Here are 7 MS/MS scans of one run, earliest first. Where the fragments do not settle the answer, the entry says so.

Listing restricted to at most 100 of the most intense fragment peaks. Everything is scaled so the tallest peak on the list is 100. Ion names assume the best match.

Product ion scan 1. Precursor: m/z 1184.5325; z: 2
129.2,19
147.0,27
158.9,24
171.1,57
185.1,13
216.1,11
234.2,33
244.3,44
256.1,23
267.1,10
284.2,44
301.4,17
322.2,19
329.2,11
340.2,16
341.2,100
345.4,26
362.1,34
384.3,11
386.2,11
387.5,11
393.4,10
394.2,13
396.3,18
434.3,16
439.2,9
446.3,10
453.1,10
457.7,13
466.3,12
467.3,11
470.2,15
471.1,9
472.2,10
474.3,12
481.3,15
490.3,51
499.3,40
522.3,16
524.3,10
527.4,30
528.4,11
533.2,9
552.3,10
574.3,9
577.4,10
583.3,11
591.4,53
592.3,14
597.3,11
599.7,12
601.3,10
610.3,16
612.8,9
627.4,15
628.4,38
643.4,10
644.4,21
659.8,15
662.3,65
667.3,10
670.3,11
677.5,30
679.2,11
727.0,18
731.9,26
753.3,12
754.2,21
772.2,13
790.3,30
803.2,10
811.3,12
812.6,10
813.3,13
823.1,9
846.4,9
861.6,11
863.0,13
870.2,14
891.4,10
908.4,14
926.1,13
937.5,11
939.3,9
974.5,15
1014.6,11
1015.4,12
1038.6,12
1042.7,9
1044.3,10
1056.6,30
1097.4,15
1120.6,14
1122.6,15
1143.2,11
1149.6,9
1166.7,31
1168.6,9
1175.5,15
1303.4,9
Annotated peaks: 147.0 -> y1 +K, 234.2 -> y2 +S, 362.1 -> y3 +Q, 490.3 -> y5 +GA, 591.4 -> y6 +T, 662.3 -> y7 +A, 790.3 -> y8 +Q, 937.5 -> y9 +F, 1097.4 -> y10 +C[+57.0215], 677.5 -> y12^2 +QQ, 1014.6 -> y19^2, 171.1 -> b2 +[+26.0157]-SG, 284.2 -> b3 +I, 341.2 -> b4 +G, 527.4 -> b5 +W, 628.4 -> b6 +T, 1015.4 -> b11, 129.2 -> y1-18, 574.3 -> y6-17, 610.3 -> b6-18, 667.3 -> b7-18, 811.3 -> b9-18, 256.1 -> a3, 499.3 -> a5, 1175.5 -> precursor-18^2, 158.9 -> W immonium, 528.4 -> b5 isotope, 592.3 -> y6 isotope
Match: [+26.0157]-SGIGWTGSGGEQQC[+57.0215]FQATGAQSK [90%]

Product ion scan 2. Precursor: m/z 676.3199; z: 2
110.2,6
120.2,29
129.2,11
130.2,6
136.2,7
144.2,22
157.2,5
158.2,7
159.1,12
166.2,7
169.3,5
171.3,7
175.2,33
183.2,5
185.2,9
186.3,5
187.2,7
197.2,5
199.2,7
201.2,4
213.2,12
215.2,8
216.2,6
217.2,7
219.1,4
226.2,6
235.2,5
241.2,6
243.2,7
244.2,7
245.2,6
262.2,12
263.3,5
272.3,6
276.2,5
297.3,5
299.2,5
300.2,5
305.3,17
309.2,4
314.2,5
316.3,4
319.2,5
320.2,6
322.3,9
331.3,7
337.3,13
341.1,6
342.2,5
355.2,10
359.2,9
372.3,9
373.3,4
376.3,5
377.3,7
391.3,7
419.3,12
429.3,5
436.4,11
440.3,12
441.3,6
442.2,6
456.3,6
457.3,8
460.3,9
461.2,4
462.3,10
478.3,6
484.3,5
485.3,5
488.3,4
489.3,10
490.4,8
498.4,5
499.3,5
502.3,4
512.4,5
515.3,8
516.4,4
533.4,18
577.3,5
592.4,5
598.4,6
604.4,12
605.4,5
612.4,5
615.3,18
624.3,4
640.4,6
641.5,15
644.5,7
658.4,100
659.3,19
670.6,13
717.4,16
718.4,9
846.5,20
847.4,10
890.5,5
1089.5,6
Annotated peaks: 175.2 -> y1 +R, 262.2 -> y2 +S, 376.3 -> y3 +N, 489.3 -> y4 +I, 604.4 -> y5 +D, 717.4 -> y6 +L, 846.5 -> y7 +E, 1089.5 -> y9 +GW, 320.2 -> b3 +FN[+0.9840]G, 157.2 -> y1-18, 158.2 -> y1-17, 488.3 -> b4-18, 235.2 -> a2, 478.3 -> a4, 359.2 -> y3-17 or y6^2, 159.1 -> W immonium, 605.4 -> y5 isotope, 718.4 -> y6 isotope, 847.4 -> y7 isotope
Match: FN[+0.9840]GWELDINSR [85%]

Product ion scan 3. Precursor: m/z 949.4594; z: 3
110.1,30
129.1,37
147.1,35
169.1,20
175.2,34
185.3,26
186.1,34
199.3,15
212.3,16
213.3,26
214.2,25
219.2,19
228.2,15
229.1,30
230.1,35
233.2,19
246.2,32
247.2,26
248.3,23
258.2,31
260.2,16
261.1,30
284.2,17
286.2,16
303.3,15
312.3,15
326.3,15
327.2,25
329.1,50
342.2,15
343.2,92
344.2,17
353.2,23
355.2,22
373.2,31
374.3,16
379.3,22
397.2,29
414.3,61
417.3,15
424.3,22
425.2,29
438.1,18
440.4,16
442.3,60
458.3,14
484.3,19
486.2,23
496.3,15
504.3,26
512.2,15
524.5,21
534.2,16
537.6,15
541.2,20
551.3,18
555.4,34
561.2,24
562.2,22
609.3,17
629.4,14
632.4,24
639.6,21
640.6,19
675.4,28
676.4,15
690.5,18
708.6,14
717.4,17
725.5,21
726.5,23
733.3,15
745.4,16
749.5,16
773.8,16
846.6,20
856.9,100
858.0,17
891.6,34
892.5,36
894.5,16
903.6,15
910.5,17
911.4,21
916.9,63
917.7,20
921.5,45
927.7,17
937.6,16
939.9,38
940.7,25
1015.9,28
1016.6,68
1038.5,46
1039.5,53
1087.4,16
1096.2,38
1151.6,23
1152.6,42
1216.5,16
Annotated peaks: 147.1 -> y1 +K, 246.2 -> y2 +V, 551.3 -> y5 +SFA, 725.5 -> y7 +SS, 921.5 -> y9 +PV, 910.5 -> y17^2, 1096.2 -> y20^2 +C[+57.0215]PN, 343.2 -> b3 +IDN, 442.3 -> b4 +V, 555.4 -> b5 +L, 129.1 -> y1-18, 228.2 -> y2-18, 425.2 -> b4-17, 894.5 -> b8-17, 911.4 -> b8 or y25^3, 110.1 -> H immonium
Match: IDNVLVC[+57.0215]PNSNC[+57.0215]ISHAEPVSSSFAVK picked at isotope +2 [80%]; else IDNVLVC[+57.0215]PN[+0.9840]SNC[+57.0215]ISHAEPVSSSFAVK picked at isotope +1 [10%]
The extra dalton could be deamidation or an isotope peak.

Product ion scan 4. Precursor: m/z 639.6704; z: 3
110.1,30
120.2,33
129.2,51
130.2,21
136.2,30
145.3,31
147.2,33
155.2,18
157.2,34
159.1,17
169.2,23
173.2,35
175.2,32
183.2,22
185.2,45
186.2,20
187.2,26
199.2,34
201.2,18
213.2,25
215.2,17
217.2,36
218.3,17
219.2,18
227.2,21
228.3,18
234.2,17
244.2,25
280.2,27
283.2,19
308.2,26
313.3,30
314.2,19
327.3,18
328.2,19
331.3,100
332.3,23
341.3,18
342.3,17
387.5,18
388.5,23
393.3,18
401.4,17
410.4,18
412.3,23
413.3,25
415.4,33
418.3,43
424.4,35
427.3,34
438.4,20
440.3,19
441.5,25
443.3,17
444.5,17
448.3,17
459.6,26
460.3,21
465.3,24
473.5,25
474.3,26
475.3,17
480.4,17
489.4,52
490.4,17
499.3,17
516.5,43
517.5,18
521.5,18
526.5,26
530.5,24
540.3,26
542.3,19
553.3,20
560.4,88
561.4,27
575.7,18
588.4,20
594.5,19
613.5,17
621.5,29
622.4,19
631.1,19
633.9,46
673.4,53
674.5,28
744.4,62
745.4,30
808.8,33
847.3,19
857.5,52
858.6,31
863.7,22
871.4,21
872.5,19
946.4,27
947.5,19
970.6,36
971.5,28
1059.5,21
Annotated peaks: 147.2 -> y1 +K, 234.2 -> y2 +S, 331.3 -> y3 +P, 418.3 -> y4 +S, 489.4 -> y5 +A, 560.4 -> y6 +A, 673.4 -> y7 +I, 744.4 -> y8 +A, 857.5 -> y9 +L, 970.6 -> y10 +I, 808.8 -> y15^2, 173.2 -> b2 +AT, 448.3 -> b4 +QM[+15.9949], 847.3 -> b7 +FDH, 424.4 -> b7^2, 946.4 -> b8 +V, 1059.5 -> b9 +I, 530.5 -> b9^2, 129.2 -> y1-18, 313.3 -> y3-18, 542.3 -> y6-18, 155.2 -> b2-18, 283.2 -> b3-18, 145.3 -> a2, 110.1 -> H immonium, 120.2 -> F immonium, 490.4 -> y5 isotope, 561.4 -> y6 isotope, 674.5 -> y7 isotope, 745.4 -> y8 isotope, 858.6 -> y9 isotope, 947.5 -> b8 isotope
Match: ATQM[+15.9949]FDHVILAIAASPSK picked at isotope +1 [99%]

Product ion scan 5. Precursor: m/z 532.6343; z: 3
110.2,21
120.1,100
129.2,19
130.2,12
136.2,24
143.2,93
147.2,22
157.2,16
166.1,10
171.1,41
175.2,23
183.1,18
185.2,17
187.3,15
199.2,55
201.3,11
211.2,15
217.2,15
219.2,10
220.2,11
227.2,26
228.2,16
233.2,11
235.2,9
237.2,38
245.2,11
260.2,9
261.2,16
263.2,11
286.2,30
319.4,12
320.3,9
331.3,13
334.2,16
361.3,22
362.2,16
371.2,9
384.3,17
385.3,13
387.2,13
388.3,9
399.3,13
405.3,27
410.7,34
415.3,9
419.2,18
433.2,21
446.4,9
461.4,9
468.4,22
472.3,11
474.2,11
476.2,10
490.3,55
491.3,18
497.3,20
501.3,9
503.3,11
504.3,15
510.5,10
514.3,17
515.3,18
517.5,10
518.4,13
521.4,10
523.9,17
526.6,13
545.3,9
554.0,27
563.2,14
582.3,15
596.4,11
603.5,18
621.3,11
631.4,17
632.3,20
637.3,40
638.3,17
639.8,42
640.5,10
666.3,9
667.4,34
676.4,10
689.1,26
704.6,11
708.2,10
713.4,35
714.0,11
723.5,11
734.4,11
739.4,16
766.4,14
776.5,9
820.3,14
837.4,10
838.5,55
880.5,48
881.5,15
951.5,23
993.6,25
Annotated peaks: 147.2 -> y1 +K, 260.2 -> y2 +I, 331.3 -> y3 +A, 468.4 -> y4 +H, 596.4 -> y5 +Q, 667.4 -> y6 +A, 766.4 -> y7 +V, 880.5 -> y8 +N, 993.6 -> y9 +I, 497.3 -> y9^2, 554.0 -> y10^2 +L, 582.3 -> y11^2 +G, 639.8 -> y12^2 +N[+0.9840], 713.4 -> y13^2 +F, 171.1 -> b2 +AV, 433.2 -> b4 +FN[+0.9840], 490.3 -> b5 +G, 129.2 -> y1-18, 143.2 -> a2, 110.2 -> H immonium, 120.1 -> F immonium, 491.3 -> b5 isotope, 881.5 -> y8 isotope
Match: AVFN[+0.9840]GLINVAQHAIK [98%]

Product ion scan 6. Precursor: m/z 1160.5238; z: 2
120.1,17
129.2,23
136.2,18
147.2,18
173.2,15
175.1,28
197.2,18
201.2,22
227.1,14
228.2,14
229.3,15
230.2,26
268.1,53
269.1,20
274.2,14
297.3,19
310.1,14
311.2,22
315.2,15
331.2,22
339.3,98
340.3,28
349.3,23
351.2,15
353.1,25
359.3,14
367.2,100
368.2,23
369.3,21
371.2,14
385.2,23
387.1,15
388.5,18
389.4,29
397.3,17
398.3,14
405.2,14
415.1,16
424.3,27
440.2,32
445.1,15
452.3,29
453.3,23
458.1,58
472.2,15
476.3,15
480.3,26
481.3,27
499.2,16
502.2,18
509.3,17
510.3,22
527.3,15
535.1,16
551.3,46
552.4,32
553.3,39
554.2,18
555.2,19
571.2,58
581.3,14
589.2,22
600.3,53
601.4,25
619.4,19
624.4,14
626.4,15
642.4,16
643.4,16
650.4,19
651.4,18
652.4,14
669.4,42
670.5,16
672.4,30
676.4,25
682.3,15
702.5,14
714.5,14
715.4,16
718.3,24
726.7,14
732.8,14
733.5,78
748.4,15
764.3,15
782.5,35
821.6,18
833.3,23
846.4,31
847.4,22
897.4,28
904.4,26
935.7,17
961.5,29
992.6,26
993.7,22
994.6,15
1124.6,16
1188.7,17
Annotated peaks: 175.1 -> y1 +R, 274.2 -> y2 +V, 619.4 -> y5 +PTM[+15.9949], 676.4 -> y6 +G, 733.5 -> y7 +G, 846.4 -> y8 +I, 961.5 -> y9 +D, 1188.7 -> y11 +NI, 476.3 -> b4, 589.2 -> b5 +L, 718.3 -> b6 +E, 833.3 -> b7 +D, 904.4 -> b8 +A, 715.4 -> y7-18, 371.2 -> b3-18, 458.1 -> b4-18, 571.2 -> b5-18, 201.2 -> a2, 847.4 -> y8 isotope
Match: [+42.0106]-EGC[+57.0215]SLEDAVENIDIGGPTM[+15.9949]VR [90%]

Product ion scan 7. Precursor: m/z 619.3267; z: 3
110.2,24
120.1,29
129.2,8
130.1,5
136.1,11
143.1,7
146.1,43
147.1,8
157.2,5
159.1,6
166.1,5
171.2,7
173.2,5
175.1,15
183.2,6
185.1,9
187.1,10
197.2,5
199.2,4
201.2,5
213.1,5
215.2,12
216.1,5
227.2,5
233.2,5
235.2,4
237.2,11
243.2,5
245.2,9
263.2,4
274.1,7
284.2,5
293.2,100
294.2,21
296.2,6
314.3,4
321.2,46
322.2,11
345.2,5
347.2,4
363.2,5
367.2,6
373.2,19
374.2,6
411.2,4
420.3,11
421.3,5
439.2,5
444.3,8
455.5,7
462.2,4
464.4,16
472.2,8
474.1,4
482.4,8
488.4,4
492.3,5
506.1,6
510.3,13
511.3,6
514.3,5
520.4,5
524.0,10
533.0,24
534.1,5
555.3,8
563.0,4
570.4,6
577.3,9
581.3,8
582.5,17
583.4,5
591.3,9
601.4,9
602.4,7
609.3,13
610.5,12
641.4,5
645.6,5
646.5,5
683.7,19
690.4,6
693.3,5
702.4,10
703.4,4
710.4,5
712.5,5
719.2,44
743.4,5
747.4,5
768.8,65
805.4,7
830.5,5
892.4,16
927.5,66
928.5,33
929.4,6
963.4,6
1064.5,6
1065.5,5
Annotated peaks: 175.1 -> y1 +R, 274.1 -> y2 +V, 373.2 -> y3 +V, 187.1 -> y3^2, 601.4 -> y5 +LD, 702.4 -> y6 +T, 830.5 -> y7 +Q, 927.5 -> y8 +P, 464.4 -> y8^2, 1064.5 -> y9 +H, 533.0 -> y9^2, 582.5 -> y10^2 +V, 683.7 -> y12^2 +SD, 719.2 -> y13^2 +A, 768.8 -> y14^2 +V, 321.2 -> b2 +[+26.0157]-FF, 420.3 -> b3 +V, 693.3 -> b6 +ASD, 157.2 -> y1-18, 524.0 -> y9-18^2, 146.1 -> a1, 293.2 -> a2, 110.2 -> H immonium, 120.1 -> F immonium, 374.2 -> y3 isotope, 703.4 -> y6 isotope, 928.5 -> y8 isotope, 1065.5 -> y9 isotope
Match: [+26.0157]-FFVASDVHPQTLDVVR [80%]

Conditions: Proteolysis: trypsin. The instrument was Orbitrap Fusion Lumos. Fragment masses are of low resolution, good to about 0.5 m/z.